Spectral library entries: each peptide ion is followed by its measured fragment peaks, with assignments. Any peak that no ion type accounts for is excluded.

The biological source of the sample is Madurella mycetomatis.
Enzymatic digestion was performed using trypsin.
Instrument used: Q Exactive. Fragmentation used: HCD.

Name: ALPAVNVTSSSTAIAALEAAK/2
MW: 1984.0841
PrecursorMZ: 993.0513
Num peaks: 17
185.129 166 b2
218.149 143 y2
256.165 162 internal-AIA
268.166 765 internal-PAV
282.181 229 b3
285.156 223 internal-AVN
289.185 245 y3
353.218 334 b4
382.208 999 internal-PAVN
481.276 346 internal-PAVNV
531.321 318 y5
602.353 336 y6
673.386 363 y7
786.482 225 y8
1219.654 431 y13
1320.703 611 y14
1533.796 444 y16
Confidence in the match: 0.99

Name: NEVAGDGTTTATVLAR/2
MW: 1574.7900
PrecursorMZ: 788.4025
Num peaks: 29
158.093 33 y1-NH3
171.113 43 internal-VA
175.119 172 y1
201.123 56 internal-TV
216.098 496 a2
226.082 197 b2-H2O
227.067 45 b2-NH3
229.117 34 internal-EV
244.093 999 b2
246.155 39 y2
325.151 62 b3-H2O
326.135 90 b3-NH3
343.162 470 b3
359.240 94 y3
458.308 44 y4
559.356 91 y5
630.395 123 y6
731.445 203 y7
814.475 53 y8-H2O
832.493 260 y8
933.537 128 y9
990.558 553 y10
1105.583 188 y11
1144.602 65 y12-H2O
1145.590 70 y12-NH3
1162.606 587 y12
1215.638 77 y13-H2O
1233.649 696 y13
1332.712 145 y14
Confidence in the match: 0.99

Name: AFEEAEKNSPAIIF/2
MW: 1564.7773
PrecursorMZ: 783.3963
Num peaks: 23
141.102 217 internal-PA-CO
166.086 190 y1
169.097 328 internal-PA
185.091 141 internal-SP
191.117 999 a2
219.113 735 b2
231.097 136 internal-EE-CO
259.092 188 internal-EE
277.118 176 internal-FE
279.170 592 y2
282.181 249 internal-PAI
312.119 160 internal-EEA-H2O
330.131 260 internal-EEA
406.163 297 internal-FEE
459.174 164 internal-EEAE
477.198 373 b4
548.233 207 b5
677.272 200 b6
988.433 274 b9-H2O
989.444 275 b9-H2O isotope
1006.438 850 b9
1157.511 393 b11-NH3
1174.543 487 b11
Confidence in the match: 0.99

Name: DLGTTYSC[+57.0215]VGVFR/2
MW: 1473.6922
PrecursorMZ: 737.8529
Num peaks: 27
141.066 43 internal-GT-H2O
158.093 75 y1-NH3
159.077 59 internal-GT
171.113 64 internal-LG
175.119 331 y1
185.092 105 internal-TT-H2O
201.123 980 a2
203.104 69 internal-TT
223.108 108 internal-YS-CO
229.117 388 b2
237.123 99 internal-TY-CO
247.107 49 internal-TY-H2O
251.102 49 internal-YS
265.119 64 internal-TY
286.140 200 b3
305.159 61 y2-NH3
317.128 59 internal-C[+57.0215]VG
322.188 160 y2
369.176 93 b4-H2O
421.256 54 y3
478.276 315 y4
577.345 198 y5
824.409 999 y7
987.472 591 y8
1088.523 526 y9
1189.573 110 y10
1246.590 290 y11
Confidence in the match: 0.99